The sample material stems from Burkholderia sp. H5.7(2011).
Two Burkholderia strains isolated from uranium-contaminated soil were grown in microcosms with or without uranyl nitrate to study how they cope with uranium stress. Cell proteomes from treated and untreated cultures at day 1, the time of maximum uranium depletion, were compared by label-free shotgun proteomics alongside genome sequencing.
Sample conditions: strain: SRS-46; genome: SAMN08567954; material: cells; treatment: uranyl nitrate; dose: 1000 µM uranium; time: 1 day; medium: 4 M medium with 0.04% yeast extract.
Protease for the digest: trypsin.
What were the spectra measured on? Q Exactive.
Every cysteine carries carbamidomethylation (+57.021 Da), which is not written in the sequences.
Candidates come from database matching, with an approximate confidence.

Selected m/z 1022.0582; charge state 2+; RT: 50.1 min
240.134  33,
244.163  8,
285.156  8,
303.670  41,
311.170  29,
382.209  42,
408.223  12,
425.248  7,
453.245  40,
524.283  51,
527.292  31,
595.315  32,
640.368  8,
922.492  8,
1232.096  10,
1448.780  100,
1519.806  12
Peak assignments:
244.163,y2 +PK
527.292,y4 +PW
1448.780,y14
1519.806,y15 +A
240.134,b3 +AAP
311.170,b4 +A
382.209,b5 +A
453.245,b6 +A
524.283,b7 +A
595.315,b8 +A
425.248,a6
285.156,AAAA internal
Assignment: AAPAAAAAPAGGGELNLLPWPK
Confidence: probable
Mods: none | Formula: C94H147N25O26 | Calculated monoisotopic mass: 2042.0949 Da | Precursor error: +3.4 ppm | Explained intensity: 83% | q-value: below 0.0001 | Order taken from the database: A1-P3, P9-L18, P19-W20, P21-K22